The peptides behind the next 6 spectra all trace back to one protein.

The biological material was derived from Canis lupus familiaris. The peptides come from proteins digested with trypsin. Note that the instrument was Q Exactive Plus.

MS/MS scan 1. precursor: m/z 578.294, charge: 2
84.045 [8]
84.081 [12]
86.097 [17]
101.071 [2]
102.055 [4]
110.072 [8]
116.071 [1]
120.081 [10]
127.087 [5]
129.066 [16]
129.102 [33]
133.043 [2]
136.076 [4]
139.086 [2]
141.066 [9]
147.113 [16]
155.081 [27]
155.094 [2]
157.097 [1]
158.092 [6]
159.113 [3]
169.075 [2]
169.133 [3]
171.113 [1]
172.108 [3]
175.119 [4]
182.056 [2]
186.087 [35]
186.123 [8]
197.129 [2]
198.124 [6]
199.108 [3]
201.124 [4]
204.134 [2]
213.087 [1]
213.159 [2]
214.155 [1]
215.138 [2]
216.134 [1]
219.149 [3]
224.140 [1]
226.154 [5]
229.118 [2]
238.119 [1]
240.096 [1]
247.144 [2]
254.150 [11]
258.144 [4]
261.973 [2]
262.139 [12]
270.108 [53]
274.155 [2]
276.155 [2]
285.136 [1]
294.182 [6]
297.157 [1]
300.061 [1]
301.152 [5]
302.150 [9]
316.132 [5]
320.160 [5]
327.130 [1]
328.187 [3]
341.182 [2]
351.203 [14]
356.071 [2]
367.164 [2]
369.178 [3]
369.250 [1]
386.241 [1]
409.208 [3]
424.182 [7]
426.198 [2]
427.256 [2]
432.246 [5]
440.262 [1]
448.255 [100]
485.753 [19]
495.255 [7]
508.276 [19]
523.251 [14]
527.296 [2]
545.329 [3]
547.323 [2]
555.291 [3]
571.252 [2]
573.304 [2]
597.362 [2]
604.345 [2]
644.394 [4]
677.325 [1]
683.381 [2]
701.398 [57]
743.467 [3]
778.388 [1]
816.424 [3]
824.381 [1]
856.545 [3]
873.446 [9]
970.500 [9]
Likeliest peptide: GQPGDPGVPGFK, 0.99
Peak labels:
84.045 Q-NH3 immonium
84.081 K-NH3 immonium
101.071 Q immonium
120.081 F immonium
129.102 y1-H2O
147.113 y1
158.092 a2
186.087 b2
254.150 int PGV
270.108 int PGD
294.182 y2
302.150 int PGF
327.130 int GDPG
351.203 y3
367.164 int PGDP
369.178 int DPGV
424.182 int PGDPG
448.255 y4
485.753 y10 2+
523.251 int PGDPGV
547.323 y5
555.291 int PGVPGF
604.345 y6
701.398 y7
816.424 y8
873.446 y9
970.500 y10

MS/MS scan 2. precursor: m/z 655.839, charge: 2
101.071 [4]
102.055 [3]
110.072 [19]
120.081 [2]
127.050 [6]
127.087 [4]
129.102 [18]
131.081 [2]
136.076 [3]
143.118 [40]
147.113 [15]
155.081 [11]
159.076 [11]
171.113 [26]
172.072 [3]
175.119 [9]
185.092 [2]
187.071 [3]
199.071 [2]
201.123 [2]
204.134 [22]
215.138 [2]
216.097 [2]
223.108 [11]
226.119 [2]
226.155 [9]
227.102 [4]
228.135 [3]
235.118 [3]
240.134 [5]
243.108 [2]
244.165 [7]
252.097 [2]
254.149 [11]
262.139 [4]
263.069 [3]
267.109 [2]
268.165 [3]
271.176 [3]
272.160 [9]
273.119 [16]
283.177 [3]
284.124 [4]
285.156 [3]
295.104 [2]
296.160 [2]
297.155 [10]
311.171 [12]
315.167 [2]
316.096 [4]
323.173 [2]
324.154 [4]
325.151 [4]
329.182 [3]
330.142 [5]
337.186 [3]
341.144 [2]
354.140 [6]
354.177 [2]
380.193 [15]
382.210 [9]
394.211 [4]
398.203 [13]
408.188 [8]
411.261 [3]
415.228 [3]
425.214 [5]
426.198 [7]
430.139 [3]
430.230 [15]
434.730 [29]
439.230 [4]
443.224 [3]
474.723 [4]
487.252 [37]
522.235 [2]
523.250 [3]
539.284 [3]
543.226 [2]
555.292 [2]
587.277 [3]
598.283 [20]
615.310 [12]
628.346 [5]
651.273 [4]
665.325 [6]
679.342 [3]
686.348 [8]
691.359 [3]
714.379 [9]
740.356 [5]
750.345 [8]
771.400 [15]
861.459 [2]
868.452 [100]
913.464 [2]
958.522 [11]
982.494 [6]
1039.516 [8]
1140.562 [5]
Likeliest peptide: GLTGNPGVQGPEGK, 0.99
Peak labels:
101.071 Q immonium
102.055 E immonium
127.087 int PG-CO
129.102 y1-H2O
131.081 int TG-CO
143.118 a2
147.113 y1
155.081 int PG
159.076 int TG
171.113 b2
172.072 int GN
187.071 int EG
204.134 y2
215.138 int LT
227.102 int PE
228.135 int VQ
244.165 a3
254.149 b3-H2O
272.160 b3
273.119 int TGN
284.124 int GPE
285.156 int GVQ
311.171 b4-H2O
315.167 y3-H2O
329.182 b4
341.144 int GPEG
382.210 int PGVQ
415.228 a5
425.214 b5-H2O
426.198 b5-NH3
430.230 y4
434.730 y9 2+
439.230 int PGVQG
443.224 b5
487.252 y5
523.250 b6-NH3
598.283 y6-NH3
615.310 y6
679.342 b8-NH3
714.379 y7
771.400 y8
868.452 y9
982.494 y10
1039.516 y11
1140.562 y12

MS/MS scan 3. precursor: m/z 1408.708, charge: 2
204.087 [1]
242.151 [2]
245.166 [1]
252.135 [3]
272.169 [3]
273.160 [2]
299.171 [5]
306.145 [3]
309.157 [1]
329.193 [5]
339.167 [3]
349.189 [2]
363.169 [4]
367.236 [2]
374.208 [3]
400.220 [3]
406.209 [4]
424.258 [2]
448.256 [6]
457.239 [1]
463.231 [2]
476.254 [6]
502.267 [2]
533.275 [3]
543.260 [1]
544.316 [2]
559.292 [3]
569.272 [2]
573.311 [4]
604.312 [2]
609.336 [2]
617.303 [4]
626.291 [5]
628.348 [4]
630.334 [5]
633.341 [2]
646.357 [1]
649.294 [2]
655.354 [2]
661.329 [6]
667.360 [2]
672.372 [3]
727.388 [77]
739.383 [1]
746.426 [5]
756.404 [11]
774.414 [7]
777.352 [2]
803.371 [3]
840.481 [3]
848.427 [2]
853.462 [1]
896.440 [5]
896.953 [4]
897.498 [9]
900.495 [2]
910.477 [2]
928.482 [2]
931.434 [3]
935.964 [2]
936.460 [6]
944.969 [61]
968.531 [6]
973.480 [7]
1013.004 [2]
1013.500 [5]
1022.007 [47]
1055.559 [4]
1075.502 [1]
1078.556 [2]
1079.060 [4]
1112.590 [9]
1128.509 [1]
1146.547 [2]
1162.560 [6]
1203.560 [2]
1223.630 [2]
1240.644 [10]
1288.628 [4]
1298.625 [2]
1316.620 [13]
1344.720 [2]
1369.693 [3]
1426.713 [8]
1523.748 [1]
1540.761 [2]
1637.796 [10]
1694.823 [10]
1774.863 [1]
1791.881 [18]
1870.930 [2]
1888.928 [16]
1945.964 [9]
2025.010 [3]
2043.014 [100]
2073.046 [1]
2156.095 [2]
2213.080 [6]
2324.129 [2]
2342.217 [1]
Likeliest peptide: GFTGLQGLPGPPGPNGEQGSAGIPGPFGPR, 0.99
Peak labels:
242.151 int LQ
252.135 int PGP
272.169 y2
299.171 int GLQ
306.145 b3
309.157 int GPPG
329.193 y3
349.189 int PGPP
363.169 b4
400.220 int TGLQ
406.209 int PGPPG
448.256 a5
463.231 int PPGPN
476.254 b5
573.311 y5
604.312 b6
630.334 y6
661.329 b7
727.388 y7
756.404 b8-H2O
774.414 b8
840.481 y8
853.462 b9-H2O
896.440 y19 2+
897.498 y9
900.495 a10
910.477 b10-H2O
928.482 b10
935.964 y20-H2O 2+
936.460 y20-NH3 2+
944.969 y20 2+
968.531 y10
973.480 y21 2+
1013.004 y22-H2O 2+
1013.500 y22-NH3 2+
1022.007 y22 2+
1055.559 y11
1078.556 y23 2+
1079.060 y23 2+ M+1
1112.590 y12
1162.560 y25-NH3 2+
1223.630 y13-NH3
1240.644 y13
1369.693 y14
1426.713 y15
1523.748 y16-NH3
1540.761 y16
1637.796 y17
1694.823 y18
1774.863 y19-NH3
1791.881 y19
1870.930 y20-H2O
1888.928 y20
1945.964 y21
2025.010 y22-H2O
2043.014 y22
2156.095 y23
2213.080 y24
2324.129 b26-NH3

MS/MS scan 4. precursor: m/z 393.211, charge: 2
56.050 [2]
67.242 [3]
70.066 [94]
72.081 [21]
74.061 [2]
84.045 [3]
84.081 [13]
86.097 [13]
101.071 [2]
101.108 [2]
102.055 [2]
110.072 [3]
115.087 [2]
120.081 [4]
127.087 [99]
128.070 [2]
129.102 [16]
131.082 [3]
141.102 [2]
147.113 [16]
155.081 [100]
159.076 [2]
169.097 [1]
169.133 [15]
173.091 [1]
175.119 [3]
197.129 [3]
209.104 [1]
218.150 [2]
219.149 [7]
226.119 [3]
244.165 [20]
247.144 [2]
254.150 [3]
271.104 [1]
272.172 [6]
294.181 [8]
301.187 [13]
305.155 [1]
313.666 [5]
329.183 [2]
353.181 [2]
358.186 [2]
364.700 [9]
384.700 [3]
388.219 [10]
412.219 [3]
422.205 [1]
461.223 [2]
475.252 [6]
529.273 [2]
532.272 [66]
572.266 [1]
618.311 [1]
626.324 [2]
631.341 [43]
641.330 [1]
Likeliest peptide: GPVGSSGPK, 0.99
Peak labels:
70.066 P immonium
72.081 V immonium
84.081 K-NH3 immonium
101.108 K immonium
127.087 a2
129.102 y1-H2O
147.113 y1
155.081 b2
169.133 int PV-CO
197.129 int PV
244.165 y2
254.150 b3
301.187 y3
364.700 y8 2+
384.700 p-NH3 2+
388.219 y4
475.252 y5
532.272 y6
631.341 y7

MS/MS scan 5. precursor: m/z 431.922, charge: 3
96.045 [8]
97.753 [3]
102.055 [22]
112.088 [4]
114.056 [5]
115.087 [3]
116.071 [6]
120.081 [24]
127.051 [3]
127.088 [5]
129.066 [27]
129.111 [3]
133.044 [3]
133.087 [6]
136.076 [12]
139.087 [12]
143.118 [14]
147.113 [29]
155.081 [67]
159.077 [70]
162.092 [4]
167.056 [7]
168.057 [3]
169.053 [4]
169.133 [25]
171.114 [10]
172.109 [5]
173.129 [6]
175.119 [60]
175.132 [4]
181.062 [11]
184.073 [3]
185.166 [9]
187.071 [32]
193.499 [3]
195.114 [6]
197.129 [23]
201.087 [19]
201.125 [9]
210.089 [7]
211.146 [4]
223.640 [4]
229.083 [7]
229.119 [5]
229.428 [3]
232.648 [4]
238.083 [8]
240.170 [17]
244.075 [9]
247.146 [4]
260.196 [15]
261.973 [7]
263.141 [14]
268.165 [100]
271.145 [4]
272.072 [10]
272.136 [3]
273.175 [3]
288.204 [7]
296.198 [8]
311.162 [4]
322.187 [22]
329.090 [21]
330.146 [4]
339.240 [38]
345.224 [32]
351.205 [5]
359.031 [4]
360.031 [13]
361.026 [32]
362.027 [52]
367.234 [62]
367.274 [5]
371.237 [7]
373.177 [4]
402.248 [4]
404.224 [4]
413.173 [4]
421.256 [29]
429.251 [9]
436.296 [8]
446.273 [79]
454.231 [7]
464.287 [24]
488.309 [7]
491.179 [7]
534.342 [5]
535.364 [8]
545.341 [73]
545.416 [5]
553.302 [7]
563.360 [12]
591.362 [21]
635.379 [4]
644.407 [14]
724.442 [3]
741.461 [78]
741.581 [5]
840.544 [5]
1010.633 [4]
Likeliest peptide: GEPGLVPVVTGIR, 0.99
Peak labels:
102.055 E immonium
112.088 R-NH3 immonium
159.077 a2
175.119 y1
187.071 b2
223.640 y4 2+
268.165 int PGL
273.175 y5 2+
288.204 y2
296.198 int VPV
345.224 y3
367.234 int PGLV
371.237 y7 2+
429.251 y4-NH3
446.273 y4
454.231 b5
464.287 int PGLVP
545.341 y5
553.302 b6
644.407 y6
724.442 y7-NH3
741.461 y7
1010.633 y10

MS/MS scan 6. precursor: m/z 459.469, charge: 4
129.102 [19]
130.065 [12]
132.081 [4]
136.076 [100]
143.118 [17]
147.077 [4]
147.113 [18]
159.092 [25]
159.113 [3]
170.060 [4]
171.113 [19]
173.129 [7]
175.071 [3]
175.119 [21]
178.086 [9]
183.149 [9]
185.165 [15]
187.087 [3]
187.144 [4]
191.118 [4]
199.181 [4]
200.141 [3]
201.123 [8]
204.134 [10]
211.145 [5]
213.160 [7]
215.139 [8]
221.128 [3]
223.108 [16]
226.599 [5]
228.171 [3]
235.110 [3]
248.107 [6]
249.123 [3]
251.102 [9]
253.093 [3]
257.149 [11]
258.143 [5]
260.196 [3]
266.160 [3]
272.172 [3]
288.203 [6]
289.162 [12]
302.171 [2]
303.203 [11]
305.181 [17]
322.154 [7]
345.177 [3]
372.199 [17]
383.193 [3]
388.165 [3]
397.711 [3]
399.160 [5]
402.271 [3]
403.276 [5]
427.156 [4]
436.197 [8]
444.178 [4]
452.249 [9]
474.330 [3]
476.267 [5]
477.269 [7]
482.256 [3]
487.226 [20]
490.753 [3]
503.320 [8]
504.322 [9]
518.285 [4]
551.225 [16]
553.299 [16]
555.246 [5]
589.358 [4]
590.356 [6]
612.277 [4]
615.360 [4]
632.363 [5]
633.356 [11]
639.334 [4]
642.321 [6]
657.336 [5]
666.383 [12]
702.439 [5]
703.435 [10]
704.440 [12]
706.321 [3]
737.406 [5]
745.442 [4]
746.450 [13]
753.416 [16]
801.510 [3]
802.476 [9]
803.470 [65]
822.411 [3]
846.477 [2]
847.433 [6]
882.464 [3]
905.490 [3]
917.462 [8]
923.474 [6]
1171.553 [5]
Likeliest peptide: SSDHKPIWYGLDM(+15.99)NR, 0.99
Peak labels:
136.076 Y immonium
147.077 a2
159.092 W immonium
175.071 b2
175.119 y1
289.162 y2
372.199 y3-CH4SO
399.160 a4
427.156 b4
436.197 y3
487.226 y4-CH4SO
551.225 y4
555.246 b5
1171.553 b10

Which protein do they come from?
Collagen type V alpha 2 chain (COL5A2, A0A8C0N620).

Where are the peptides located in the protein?
GEPGLVPVVTGIR (116-128), GQPGDPGVPGFK (465-476), GPVGSSGPK (546-554), GLTGNPGVQGPEGK (573-586), GFTGLQGLPGPPGPNGEQGSAGIPGPFGPR (1146-1175), SSDHKPIWYGLDMNR (1354-1368).

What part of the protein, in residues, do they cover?
Out of 1499 residues, 93; that is 6%.